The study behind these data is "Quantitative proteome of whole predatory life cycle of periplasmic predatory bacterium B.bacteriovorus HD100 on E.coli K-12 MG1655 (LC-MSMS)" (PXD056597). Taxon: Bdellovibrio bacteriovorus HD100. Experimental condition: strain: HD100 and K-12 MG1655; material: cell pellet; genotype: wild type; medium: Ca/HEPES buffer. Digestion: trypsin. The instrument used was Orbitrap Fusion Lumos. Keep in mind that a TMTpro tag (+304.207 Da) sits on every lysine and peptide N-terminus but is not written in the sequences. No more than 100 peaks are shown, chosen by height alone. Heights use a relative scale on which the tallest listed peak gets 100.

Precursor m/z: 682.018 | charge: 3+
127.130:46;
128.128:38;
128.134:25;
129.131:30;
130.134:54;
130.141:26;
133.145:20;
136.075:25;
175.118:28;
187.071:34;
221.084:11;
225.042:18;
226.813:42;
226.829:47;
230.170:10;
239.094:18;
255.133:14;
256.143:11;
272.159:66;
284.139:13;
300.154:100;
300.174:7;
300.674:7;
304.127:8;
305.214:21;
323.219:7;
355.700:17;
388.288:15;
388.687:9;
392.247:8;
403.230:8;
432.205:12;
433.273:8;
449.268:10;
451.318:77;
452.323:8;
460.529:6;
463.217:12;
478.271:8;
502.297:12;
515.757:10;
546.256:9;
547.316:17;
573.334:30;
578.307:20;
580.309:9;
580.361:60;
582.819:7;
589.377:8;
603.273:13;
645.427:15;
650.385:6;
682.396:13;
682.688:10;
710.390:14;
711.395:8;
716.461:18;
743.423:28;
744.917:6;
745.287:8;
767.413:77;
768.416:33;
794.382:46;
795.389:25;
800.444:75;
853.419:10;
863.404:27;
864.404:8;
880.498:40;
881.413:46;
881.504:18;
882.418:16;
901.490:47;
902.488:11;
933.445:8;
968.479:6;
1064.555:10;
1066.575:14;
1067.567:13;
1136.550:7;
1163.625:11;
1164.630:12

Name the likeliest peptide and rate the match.
1. SGETDSPWLGHAVLDR | secure, 99%

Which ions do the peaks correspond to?
m/z 175.12: y1
m/z 403.23: y3
m/z 502.30: y4
m/z 573.33: y5
m/z 710.39: y6
m/z 355.70: y6^2
m/z 767.41: y7
m/z 880.50: y8
m/z 1066.58: y9
m/z 1163.63: y10
m/z 392.25: b1
m/z 449.27: b2
m/z 578.31: b3
m/z 794.38: b5
m/z 881.41: b6
m/z 863.40: b6-18
m/z 853.42: a6
m/z 305.21: intact tag
m/z 127.13: reporter
m/z 128.13: reporter
m/z 128.13: reporter
m/z 129.13: reporter
m/z 130.13: reporter
m/z 130.14: reporter
m/z 133.15: reporter
m/z 711.40: y6+i
m/z 768.42: y7+i
m/z 795.39: b5+i
m/z 864.40: b6-18+i
m/z 881.50: y8+i
m/z 882.42: b6+i
m/z 1164.63: y10+i

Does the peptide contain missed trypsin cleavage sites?
Zero.

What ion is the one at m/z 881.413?
m/z 881.413 is due to b6, that is, the first 6 residues (SGETDS), charge 1+.